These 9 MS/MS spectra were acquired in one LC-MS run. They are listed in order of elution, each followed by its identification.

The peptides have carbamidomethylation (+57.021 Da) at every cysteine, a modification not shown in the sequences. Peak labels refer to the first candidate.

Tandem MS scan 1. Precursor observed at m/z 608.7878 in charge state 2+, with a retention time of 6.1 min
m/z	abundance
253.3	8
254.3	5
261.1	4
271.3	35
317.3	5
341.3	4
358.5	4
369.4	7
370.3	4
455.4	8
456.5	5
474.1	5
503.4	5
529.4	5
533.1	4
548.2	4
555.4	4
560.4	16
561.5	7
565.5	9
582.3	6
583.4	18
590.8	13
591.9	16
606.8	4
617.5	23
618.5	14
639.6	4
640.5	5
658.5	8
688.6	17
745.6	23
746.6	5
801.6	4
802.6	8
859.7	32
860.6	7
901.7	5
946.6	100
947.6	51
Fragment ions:
  317.3 y3 +AAR
  503.4 y5 +GE
  560.4 y6 +G
  617.5 y7 +G
  688.6 y8 +A
  745.6 y9 +G
  802.6 y10 +G
  859.7 y11 +G
  946.6 y12 +S
  474.1 y12^2+
  271.3 b3 +NGV
  358.5 b4 +S
  529.4 b7 +GGG
  253.3 b3-H2O
  341.3 b4-NH3
  455.4 b6-NH3
  582.3 b8-H2O
  583.4 b8-NH3
  639.6 b9-H2O
  640.5 b9-NH3
  561.5 y6 iso1
  746.6 y9 iso1
  860.6 y11 iso1
  947.6 y12 iso1
Top hit: NGVSGGGAGGGEAAR
Match confidence: 0.99

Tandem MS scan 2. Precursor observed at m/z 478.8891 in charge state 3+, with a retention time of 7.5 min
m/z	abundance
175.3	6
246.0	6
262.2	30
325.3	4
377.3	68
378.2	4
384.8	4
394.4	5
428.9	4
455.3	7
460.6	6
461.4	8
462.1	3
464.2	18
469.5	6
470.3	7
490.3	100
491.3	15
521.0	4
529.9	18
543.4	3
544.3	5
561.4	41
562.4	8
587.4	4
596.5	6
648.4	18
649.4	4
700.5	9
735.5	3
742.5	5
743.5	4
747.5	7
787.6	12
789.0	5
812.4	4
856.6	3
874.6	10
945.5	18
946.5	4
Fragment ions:
  175.3 y1 +R
  262.2 y2 +S
  377.3 y3 +D
  490.3 y4 +L
  561.4 y5 +A
  648.4 y6 +S
  735.5 y7 +S
  470.3 b4
  700.5 b6 +DD
  787.6 b7 +S
  394.4 b7^2+
  874.6 b8 +S
  945.5 b9 +A
  529.9 b10^2+ +L
  587.4 b11^2+ +D
  543.4 y5-H2O
  544.3 y5-NH3
  464.2 b9-H2O^2+
  378.2 y3 iso1
  491.3 y4 iso1
  562.4 y5 iso1
  649.4 y6 iso1
  946.5 b9 iso1
Top hit: RPTDDDSSALDSR
Match confidence: 0.99

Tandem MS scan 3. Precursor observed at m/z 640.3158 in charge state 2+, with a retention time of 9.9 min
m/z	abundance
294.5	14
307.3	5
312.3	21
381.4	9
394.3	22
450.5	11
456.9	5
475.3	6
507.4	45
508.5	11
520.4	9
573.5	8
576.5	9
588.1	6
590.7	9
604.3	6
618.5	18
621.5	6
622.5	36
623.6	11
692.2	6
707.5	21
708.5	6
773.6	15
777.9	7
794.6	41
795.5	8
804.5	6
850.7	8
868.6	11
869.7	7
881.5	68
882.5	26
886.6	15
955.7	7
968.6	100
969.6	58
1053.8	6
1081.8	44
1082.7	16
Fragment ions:
  307.3 y2 +CK
  394.3 y3 +S
  507.4 y4 +L
  707.5 y6 +AE
  794.6 y7 +S
  881.5 y8 +S
  968.6 y9 +S
  1081.8 y10 +I
  312.3 b3 +TPI
  573.5 b6 +SSS
  773.6 b8 +AE
  886.6 b9 +L
  618.5 y5-H2O
  294.5 b3-H2O
  381.4 b4-H2O
  868.6 b9-H2O
  955.7 b10-H2O
  508.5 y4 iso1
  708.5 y6 iso1
  795.5 y7 iso1
  869.7 b9-H2O iso1
  882.5 y8 iso1
  969.6 y9 iso1
  1082.7 y10 iso1
Top hit: TPISSSAELSCK
Match confidence: 0.99

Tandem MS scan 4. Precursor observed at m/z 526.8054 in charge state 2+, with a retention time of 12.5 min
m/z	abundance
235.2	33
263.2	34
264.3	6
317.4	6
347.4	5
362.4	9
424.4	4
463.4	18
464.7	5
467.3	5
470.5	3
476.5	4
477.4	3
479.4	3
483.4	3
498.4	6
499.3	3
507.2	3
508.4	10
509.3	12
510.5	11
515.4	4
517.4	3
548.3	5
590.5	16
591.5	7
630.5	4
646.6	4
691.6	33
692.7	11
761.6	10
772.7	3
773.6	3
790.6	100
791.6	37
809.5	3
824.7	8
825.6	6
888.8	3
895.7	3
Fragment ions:
  347.4 y3 +SLK
  590.5 y6 +GVS
  691.6 y7 +T
  790.6 y8 +V
  263.2 b2 +YV
  362.4 b3 +V
  463.4 b4 +T
  515.4 y5-H2O
  773.6 y8-NH3
  235.2 a2
  692.7 y7 iso1
  791.6 y8 iso1
Top hit: YVVTGVSSLK
Match confidence: 0.90

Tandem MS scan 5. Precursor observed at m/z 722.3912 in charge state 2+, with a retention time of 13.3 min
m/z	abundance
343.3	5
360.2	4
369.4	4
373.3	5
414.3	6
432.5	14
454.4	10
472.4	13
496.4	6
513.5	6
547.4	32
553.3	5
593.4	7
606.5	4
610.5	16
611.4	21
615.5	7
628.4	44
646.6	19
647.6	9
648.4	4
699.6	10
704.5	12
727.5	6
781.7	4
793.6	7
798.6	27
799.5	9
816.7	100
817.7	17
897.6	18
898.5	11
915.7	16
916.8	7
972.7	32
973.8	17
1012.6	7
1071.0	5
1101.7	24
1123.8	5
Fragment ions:
  432.5 y4
  547.4 y5 +D
  646.6 y6 +V
  816.7 y8 +VA
  915.7 y9 +V
  972.7 y10 +G
  1101.7 y11 +E
  615.5 y12^2+ +Q
  343.3 b3 +VDQ
  472.4 b4 +E
  628.4 b6 +GV
  727.5 b7 +V
  798.6 b8 +A
  897.6 b9 +V
  1012.6 b10 +D
  699.6 y7-H2O
  606.5 y12-H2O^2+
  454.4 b4-H2O
  610.5 b6-H2O
  611.4 b6-NH3
  647.6 y6 iso1
  799.5 b8 iso1
  817.7 y8 iso1
  898.5 b9 iso1
  916.8 y9 iso1
  973.8 y10 iso1
Top hit: VDQEGVVAVDSVVK
Match confidence: 0.99

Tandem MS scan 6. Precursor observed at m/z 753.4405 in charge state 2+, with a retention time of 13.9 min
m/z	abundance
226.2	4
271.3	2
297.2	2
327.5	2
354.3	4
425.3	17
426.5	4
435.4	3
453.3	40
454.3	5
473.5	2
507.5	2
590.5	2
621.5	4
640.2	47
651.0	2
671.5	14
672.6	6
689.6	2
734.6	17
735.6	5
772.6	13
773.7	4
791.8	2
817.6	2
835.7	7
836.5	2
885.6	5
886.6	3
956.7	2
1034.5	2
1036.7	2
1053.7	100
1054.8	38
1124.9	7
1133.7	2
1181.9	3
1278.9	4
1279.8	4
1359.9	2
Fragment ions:
  473.5 y4
  671.5 y6 +PT
  772.6 y7 +T
  885.6 y8 +L
  956.7 y9 +A
  1053.7 y10 +P
  1124.9 y11 +A
  1181.9 y12 +G
  1278.9 y13 +P
  640.2 y13^2+
  453.3 b6
  621.5 b8 +PA
  734.6 b9 +L
  835.7 b10 +T
  1036.7 y10-NH3
  435.4 b6-H2O
  817.6 b10-H2O
  354.3 a5
  425.3 a6
  454.3 b6 iso1
  672.6 y6 iso1
  735.6 b9 iso1
  773.7 y7 iso1
  836.5 b10 iso1
  886.6 y8 iso1
  1054.8 y10 iso1
  1279.8 y13 iso1
Top hit: AGVPGAPALTPTVQVK
Match confidence: 0.99

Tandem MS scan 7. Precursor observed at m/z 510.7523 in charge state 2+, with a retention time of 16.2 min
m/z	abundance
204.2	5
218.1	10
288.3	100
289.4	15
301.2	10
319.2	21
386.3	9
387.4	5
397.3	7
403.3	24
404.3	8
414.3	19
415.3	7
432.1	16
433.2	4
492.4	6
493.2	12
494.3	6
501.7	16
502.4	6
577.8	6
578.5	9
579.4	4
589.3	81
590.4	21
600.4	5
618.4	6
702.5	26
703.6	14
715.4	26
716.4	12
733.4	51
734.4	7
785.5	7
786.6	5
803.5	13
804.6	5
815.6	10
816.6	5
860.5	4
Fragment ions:
  288.3 y2 +LR
  403.3 y3 +D
  589.3 y4 +W
  702.5 y5 +I
  803.5 y6 +T
  860.5 y7 +G
  218.1 b2 +CG
  319.2 b3 +T
  618.4 b5 +IW
  733.4 b6 +D
  386.3 y3-NH3
  785.5 y6-H2O
  301.2 b3-H2O
  414.3 b4-H2O
  600.4 b5-H2O
  715.4 b6-H2O
  501.7 precursor-H2O^2+
  404.3 y3 iso1
  590.4 y4 iso1
  703.6 y5 iso1
  716.4 b6-H2O iso1
  734.4 b6 iso1
  804.6 y6 iso1
Top hit: CGTIWDLR
Match confidence: 0.99

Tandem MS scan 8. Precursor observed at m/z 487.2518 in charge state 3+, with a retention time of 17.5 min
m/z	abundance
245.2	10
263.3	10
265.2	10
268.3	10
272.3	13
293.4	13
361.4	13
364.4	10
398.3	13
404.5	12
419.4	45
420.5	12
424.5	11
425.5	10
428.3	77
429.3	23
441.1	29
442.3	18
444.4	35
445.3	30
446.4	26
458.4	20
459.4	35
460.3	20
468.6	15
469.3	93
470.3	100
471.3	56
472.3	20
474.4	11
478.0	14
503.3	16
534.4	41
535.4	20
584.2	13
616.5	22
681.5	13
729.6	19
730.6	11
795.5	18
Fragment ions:
  272.3 y2 +PR
  419.4 y3 +F
  534.4 y4 +D
  681.5 y5 +F
  795.5 y6 +N
  398.3 y6^2+
  616.5 y10^2+
  420.5 y3 iso1
Top hit: DLTHVVNFDFPR
Match confidence: 0.90

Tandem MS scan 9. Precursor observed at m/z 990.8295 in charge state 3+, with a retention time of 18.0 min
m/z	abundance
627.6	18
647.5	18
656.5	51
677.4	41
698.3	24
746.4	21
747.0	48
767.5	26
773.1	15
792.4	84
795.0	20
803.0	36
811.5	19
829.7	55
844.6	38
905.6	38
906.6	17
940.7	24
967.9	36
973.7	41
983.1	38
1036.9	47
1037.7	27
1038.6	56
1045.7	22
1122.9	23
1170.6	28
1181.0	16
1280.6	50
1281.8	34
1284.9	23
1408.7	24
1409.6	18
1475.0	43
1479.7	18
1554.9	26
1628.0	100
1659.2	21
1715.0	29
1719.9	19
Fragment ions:
  677.4 y6
  792.4 y7 +D
  905.6 y8 +I
  1280.6 y11 +DEM
  1408.7 y12 +Q
  1479.7 y13 +A
  746.4 b13^2+
  967.9 b17^2+
  773.1 b14-H2O^2+
  906.6 y8 iso1
  1281.8 y11 iso1
  1409.6 y12 iso1
Top hit: EHLEKPIPVDSVFAQDEMIDCIGVTK
Match confidence: 0.90

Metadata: Origin (species): Bombyx mori. Sample conditions: strain: BmN4; material: cell lysate; extract: anti-Ago3 immunoprecipitate. Digestion of the proteins employed trypsin. Fragmentation: CID; instrument: LTQ Orbitrap Velos. MS2 resolution: low (0.5 m/z tolerance).